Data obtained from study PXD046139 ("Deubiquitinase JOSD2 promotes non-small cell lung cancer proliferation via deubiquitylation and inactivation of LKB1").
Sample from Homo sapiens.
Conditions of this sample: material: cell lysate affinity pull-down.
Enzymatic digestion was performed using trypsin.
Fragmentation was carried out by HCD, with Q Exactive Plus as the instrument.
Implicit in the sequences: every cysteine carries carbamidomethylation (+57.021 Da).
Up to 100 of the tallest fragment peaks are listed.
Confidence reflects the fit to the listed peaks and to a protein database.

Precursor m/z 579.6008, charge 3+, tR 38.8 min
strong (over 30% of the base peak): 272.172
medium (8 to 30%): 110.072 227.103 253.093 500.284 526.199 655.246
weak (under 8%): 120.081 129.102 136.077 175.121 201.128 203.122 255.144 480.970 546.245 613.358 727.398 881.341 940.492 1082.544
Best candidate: HN[Deamidated]SWEPEENILDPR 98%
Mods: deamidation on N2; Molecular formula: C75H109N21O27; Monoisotopic mass: 1735.7802 Da; Error: +0.2 ppm; Cleavages seen: 9 of 13; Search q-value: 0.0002; From protein: Chromobox protein homolog 2 (CBX2, Q14781); Organism: Homo sapiens; Observed mass: 1735.781 Da; Residues the ladder does not order: H1-N2, S3-W4, P6-E7, L11-D12
Peak labels: 110.072 (Imm-H), 175.121 (y1), 227.103 (EP internal), 253.093 (b2), 255.144 (y2-NH3), 272.172 (y2), 500.284 (y4), 526.199 (b4), 613.358 (y5), 655.246 (b5), 727.398 (y6), 881.341 (b7), 1082.544 (y9)